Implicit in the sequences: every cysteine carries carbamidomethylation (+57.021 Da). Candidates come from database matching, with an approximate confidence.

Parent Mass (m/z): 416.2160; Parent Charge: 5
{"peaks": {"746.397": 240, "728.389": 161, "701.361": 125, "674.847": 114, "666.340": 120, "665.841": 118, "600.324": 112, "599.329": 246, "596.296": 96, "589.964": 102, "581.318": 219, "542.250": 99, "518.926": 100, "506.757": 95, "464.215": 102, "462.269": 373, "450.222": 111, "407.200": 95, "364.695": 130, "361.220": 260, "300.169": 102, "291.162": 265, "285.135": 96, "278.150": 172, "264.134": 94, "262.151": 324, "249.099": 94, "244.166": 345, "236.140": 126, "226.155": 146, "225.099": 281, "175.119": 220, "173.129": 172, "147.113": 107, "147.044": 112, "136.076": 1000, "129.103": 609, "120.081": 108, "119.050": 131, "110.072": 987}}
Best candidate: KYGGVSHHQSHLFHTVSR - 90%
Formula: C92H137N31O25; Bonds covered: 7 of 17; Protein match: Carbohydrate sulfotransferase 9 (CHST9, Q7L1S5); Protein's organism: Homo sapiens; Order not fixed by the main ion series: K1-H7, H8-L12
Peak identities:
  136.08 imm Y
  110.07 imm H
  462.27 y4
  262.15 y2
  225.10 internal SH
  291.16 y5-H2O++
  361.22 y3
  599.33 y5
  746.40 y6
  175.12 y1
  581.32 y5-H2O
  728.39 y6-H2O
  364.70 y6-H2O++
  666.34 b12++
  665.84 y11-H2O++
  674.85 y11++
  120.08 imm F
  300.17 y5++
  285.14 internal FH

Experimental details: Material from Homo sapiens was analysed. Proteins were digested with trypsin. The data were collected using HCD fragmentation.